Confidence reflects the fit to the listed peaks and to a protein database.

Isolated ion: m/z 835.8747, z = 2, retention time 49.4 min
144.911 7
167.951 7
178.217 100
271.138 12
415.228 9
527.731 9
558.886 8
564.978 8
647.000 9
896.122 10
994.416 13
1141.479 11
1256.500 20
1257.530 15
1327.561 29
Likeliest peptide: TK(gg)ADFFEDENGQR, 0.90
Monoisotopic mass: 1669.7332 Da | Precursor error: +1.0 ppm | Matched intensity: 31% | Observed mass: 1669.735 Da | Stretches of unproven order: T1-K2, F6-R13
Assignments:
- 994.416: y8
- 1141.479: y9
- 1256.500: y10
- 1327.561: y11
- 415.228: b3

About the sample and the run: Sample origin: Homo sapiens. HEK293T lysates trypsin-digested; K-ε-GG ubiquitin remnant peptides enriched (PTMScan kit); EASY-nLC 1200 C18 120-min gradient; Orbitrap Fusion Lumos DDA, HCD 30%. Conditions of this sample: strain: HEK293T; material: cells; genotype: mysterin RING finger mutant (H4014N) overexpression; extract: K-ε-GG ubiquitin remnant peptide enrichment. Proteolysis was carried out with trypsin. The measurements used Orbitrap Fusion Lumos as the mass spectrometer and HCD for fragmentation.